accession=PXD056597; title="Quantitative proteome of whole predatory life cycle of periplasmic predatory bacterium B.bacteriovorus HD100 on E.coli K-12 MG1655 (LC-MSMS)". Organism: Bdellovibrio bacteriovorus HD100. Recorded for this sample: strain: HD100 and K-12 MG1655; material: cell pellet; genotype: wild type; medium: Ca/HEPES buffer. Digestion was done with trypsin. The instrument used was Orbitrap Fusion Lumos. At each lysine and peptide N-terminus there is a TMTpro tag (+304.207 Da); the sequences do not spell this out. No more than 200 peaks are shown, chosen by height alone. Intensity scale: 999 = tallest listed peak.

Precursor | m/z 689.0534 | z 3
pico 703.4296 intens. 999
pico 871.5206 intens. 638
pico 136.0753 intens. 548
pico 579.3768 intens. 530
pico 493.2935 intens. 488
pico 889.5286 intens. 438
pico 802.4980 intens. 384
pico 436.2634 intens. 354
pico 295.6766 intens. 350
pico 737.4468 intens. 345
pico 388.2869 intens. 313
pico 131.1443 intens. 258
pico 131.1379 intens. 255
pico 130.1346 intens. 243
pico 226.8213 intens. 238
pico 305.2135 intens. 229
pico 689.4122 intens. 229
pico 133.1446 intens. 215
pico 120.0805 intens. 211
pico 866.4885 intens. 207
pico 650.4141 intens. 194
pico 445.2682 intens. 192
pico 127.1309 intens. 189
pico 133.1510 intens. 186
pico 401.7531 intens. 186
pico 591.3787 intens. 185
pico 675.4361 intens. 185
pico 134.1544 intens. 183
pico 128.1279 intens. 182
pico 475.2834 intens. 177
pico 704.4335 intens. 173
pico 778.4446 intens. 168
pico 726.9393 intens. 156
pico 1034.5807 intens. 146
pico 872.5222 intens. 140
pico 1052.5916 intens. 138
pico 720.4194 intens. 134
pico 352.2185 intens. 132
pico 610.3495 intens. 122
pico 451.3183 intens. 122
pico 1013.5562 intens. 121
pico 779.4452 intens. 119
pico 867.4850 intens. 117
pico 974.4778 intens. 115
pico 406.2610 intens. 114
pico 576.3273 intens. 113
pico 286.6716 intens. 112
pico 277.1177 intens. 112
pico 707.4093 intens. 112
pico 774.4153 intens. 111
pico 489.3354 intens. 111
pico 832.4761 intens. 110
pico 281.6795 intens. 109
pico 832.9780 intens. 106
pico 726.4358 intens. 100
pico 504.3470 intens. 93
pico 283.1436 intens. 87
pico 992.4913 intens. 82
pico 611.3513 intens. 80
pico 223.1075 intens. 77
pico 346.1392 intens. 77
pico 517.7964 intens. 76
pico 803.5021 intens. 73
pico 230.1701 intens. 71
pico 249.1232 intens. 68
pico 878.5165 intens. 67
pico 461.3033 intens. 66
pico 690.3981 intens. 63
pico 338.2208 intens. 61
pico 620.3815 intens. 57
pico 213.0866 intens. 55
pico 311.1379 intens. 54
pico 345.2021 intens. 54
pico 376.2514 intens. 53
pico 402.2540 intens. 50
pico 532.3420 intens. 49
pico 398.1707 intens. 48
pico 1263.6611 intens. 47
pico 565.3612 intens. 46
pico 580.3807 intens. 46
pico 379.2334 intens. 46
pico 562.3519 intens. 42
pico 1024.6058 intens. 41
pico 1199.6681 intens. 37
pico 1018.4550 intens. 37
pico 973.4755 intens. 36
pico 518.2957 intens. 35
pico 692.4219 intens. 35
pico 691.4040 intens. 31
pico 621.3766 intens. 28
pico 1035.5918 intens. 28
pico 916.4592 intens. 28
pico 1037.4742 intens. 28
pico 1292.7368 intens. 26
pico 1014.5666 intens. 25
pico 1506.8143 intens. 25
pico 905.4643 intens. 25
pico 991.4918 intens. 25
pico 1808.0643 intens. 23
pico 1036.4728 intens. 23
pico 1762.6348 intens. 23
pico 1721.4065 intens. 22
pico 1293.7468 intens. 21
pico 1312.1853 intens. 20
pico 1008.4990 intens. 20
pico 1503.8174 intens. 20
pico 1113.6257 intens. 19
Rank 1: TSPIVSYFESAKQ [near certain, 99%]
Modifications: only the fixed ones
Mass error: -0.2 ppm
Intensity explained: 64%
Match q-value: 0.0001
Neutral mass: 2064.138 Da
Ion assignments:
579.3768  y2
650.4141  y3
737.4468  y4
866.4885  y5
1013.5562  y6
1263.6611  y8
406.2610  b1
493.2935  b2
703.4296  b4
802.4980  b5
889.5286  b6
1052.5916  b7
1199.6681  b8
281.6795  y2-NH3(2+)
720.4194  y4-NH3
475.2834  b2-H2O
871.5206  b6-H2O
1034.5807  b7-H2O
562.3519  a3
675.4361  a4
249.1232  FE-CO internal
277.1177  FE internal
283.1436  YF-CO internal
311.1379  YF internal
398.1707  SYF internal
504.3470  AK internal
591.3787  SAK internal
120.0805  immonium F
136.0753  immonium Y
305.2135  whole tag
127.1309  tag reporter
128.1279  tag reporter
130.1346  tag reporter
131.1379  tag reporter
131.1443  tag reporter
133.1446  tag reporter
133.1510  tag reporter
134.1544  tag reporter
580.3807  y2 13C
704.4335  b4 13C
803.5021  b5 13C
867.4850  y5 13C
872.5222  b6-H2O 13C
1014.5666  y6 13C
1035.5918  b7-H2O 13C